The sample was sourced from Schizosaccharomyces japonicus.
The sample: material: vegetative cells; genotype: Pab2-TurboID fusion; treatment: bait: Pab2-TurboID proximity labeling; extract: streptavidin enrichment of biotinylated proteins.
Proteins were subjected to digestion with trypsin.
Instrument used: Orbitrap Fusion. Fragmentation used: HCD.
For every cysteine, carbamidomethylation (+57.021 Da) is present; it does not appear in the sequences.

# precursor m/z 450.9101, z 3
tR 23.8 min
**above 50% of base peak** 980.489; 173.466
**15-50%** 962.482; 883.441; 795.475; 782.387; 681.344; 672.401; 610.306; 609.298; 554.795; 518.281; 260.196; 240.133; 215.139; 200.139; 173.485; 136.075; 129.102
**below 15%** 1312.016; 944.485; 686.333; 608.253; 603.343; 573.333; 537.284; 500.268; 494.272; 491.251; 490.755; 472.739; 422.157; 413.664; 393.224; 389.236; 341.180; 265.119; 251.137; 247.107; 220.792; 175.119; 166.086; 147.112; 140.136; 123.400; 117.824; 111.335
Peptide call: LEKPTTYEEIK - secure
Formula: C61H99N13O21 | Intensity explained: 57% | Observed mass: 1349.708 Da | Order not shown by the fragments: L1-E2
Explained peaks: 147.112: y_1 | 260.196: y_2 | 389.236: y_3 | 518.281: y_4 | 681.344: y_5 | 341.180: y_5++ | 782.387: y_6 | 883.441: y_7 | 980.489: y_8 | 490.755: y_8++ | 554.795: y_9++ | 962.482: b_8 | 129.102: y_1-H2O | 500.268: y_4-H2O | 610.306: y_10-H2O++ | 944.485: b_8-H2O | 472.739: b_8-H2O++ | 215.139: a_2 | 247.107: internal TY-H2O | 265.119: internal TY | 422.157: internal YEE | 136.075: Y immonium